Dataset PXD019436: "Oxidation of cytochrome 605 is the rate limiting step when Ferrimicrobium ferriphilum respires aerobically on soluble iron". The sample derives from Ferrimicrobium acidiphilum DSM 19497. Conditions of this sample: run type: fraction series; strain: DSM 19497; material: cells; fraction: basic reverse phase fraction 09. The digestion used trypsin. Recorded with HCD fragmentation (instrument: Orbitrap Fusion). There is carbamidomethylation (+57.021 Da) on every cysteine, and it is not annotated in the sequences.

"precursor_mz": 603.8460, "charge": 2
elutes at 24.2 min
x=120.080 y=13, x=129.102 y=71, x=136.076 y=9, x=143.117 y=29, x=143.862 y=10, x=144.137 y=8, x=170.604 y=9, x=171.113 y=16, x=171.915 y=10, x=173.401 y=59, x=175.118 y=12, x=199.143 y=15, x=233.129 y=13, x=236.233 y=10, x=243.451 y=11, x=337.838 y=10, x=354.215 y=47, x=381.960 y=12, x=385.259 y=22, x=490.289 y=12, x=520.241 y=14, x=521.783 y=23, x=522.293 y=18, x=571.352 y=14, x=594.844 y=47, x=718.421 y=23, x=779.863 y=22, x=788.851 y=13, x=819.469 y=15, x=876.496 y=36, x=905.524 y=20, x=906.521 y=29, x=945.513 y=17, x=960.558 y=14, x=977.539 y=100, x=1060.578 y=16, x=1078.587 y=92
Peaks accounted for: Imm-F at 120.08; y1 at 175.12; y3 at 385.26; y5 at 571.35; precursor-H2O 2+ at 594.84; y6 at 718.42; y7 at 819.47; y8 at 876.50; y9 at 977.54; y10-H2O at 1060.58; y10 at 1078.59
ID: KTTGTFSVPIR
Certainty: confident, 99%
Formula: C54H91N15O16
Precursor error: +0.5 ppm
Cleavages seen: 8 of 10
Protein: Large ribosomal subunit protein bL9 (rplI, A0A0D8FVP4)
Organism: Ferrimicrobium acidiphilum
Stretches of unproven order: S7-V8, P9-I10